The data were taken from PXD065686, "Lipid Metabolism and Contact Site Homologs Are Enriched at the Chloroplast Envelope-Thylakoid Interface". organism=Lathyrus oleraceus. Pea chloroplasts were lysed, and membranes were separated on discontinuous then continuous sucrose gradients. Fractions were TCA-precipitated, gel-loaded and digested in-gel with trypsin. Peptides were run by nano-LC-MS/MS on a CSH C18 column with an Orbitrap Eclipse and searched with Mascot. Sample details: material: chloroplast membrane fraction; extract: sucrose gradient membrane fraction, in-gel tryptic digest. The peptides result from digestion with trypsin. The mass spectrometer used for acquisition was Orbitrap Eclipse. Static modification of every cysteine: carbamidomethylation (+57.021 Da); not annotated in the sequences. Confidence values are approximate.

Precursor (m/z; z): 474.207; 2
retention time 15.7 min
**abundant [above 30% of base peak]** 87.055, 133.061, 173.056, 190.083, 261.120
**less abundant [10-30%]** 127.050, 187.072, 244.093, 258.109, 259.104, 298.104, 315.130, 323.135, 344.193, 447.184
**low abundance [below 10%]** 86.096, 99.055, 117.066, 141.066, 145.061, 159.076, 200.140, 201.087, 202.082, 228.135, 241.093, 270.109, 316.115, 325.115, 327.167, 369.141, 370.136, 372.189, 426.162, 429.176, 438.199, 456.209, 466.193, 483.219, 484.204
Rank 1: GSNLEGEAGN [0.99]
Modifications: none; Matched intensity: 87%; Bond coverage: 7 of 9; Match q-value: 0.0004; Source protein: Protein FATTY ACID EXPORT 3, chloroplastic (KIW84_033921, A0A9D4XY60); Protein positions: 298-307; Residues whose order the peaks leave open: G1-S2, G6-E7
Assignments: y1 (133.061), N immonium (87.055), y2-NH3 (173.056), y2 (190.083), y3 (261.120), internal EG (187.072), b3 (259.104), a4 (344.193), internal GEA (258.109), internal EGE-H2O (298.104), internal GEAG (315.130), y3-NH3 (244.093), b2-H2O (127.050), y5 (447.184), b4 (372.189), internal NL-CO (200.140), internal EG-CO (159.076), b2 (145.061), internal EGE (316.115), internal NL (228.135), b3-H2O (241.093), b5-H2O (483.219), internal EA (201.087), b5-NH3 (484.204), L/I immonium (86.096), y5-H2O (429.176), internal SN (202.082), a2 (117.066)